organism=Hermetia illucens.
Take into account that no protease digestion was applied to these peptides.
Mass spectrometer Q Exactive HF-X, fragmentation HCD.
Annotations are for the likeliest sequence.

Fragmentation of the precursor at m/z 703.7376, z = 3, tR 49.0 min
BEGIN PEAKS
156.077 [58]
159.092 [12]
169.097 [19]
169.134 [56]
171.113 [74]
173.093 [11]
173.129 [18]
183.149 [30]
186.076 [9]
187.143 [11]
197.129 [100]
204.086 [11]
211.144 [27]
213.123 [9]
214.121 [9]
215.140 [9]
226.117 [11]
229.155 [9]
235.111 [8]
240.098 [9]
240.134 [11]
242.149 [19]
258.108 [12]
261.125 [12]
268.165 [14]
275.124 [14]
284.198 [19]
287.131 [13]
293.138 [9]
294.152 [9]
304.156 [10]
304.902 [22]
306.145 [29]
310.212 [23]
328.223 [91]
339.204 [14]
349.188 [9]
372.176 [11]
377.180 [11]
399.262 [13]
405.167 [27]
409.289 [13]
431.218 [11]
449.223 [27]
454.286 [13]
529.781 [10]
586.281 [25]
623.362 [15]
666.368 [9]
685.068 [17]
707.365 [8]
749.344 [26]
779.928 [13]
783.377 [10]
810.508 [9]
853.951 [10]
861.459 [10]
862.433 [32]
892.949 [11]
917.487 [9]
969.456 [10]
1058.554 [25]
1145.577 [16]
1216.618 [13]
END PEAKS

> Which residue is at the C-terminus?
Histidine, H.

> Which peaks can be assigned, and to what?
156.077 (y1); 293.138 (y2); 449.223 (y4); 586.281 (y5); 749.344 (y6); 862.433 (y7); 1058.554 (y9); 529.781 (y9^2+); 1145.577 (y10); 1216.618 (y11); 779.928 (y14^2+); 171.113 (b2); 242.149 (b3); 339.204 (b4); 275.124 (y2-H2O); 431.218 (y4-H2O); 240.134 (int. AAP); 268.165 (int. APV); 310.212 (int. PVI)

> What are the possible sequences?
VAAPVIKTIASPVLYHGVHH
Assignment confidence: 99%

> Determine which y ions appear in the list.
y1, y2, y4, y5, y6, y7, y9, y10, y11 and y14.

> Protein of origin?
Uncharacterized protein (HERILL_LOCUS5723, A0A7R8ULE5), residues 97 to 116.